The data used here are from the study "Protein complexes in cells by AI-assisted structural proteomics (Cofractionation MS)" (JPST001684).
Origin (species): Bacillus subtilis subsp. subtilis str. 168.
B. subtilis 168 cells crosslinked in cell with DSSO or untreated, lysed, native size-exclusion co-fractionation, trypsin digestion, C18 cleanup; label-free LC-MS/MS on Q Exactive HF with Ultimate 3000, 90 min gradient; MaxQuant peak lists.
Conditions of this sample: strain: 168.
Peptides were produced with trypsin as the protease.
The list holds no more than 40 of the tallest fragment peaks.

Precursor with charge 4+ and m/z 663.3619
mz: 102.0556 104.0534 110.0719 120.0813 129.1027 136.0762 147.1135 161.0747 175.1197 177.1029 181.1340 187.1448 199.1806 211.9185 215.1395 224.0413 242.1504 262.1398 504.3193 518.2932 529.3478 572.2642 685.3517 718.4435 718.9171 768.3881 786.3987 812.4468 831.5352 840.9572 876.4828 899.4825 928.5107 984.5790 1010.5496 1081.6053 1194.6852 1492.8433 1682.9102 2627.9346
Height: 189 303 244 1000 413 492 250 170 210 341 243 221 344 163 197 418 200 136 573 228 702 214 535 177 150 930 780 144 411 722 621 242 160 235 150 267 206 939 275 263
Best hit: KGEADAITIAGMGGALIAHILEAGKDK
Estimated confidence: 0.99
Share of listed intensity explained: 55% | Bonds covered: 12 of 26 | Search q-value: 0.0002 | Precursor neutral mass: 2649.418 Da
Fragment matches: y1 +K (147.1135) | y2 +D (262.1398) | y5 +AGK (518.2932) | y10 (1081.6053) | y11 +I (1194.6852) | y15 (1492.8433) | y16(2+) +M (812.4468) | y17(2+) +G (840.9572) | y18(2+) +A (876.4828) | b6 (572.2642) | b7 +I (685.3517) | b8 +T (786.3987) | b9 +I (899.4825) | y1-H2O (129.1027) | b8-H2O (768.3881) | internal-IT-CO (187.1448) | internal-IT (215.1395) | internal-IAG (242.1504) | imm. E (102.0556) | imm. M (104.0534) | imm. H (110.0719)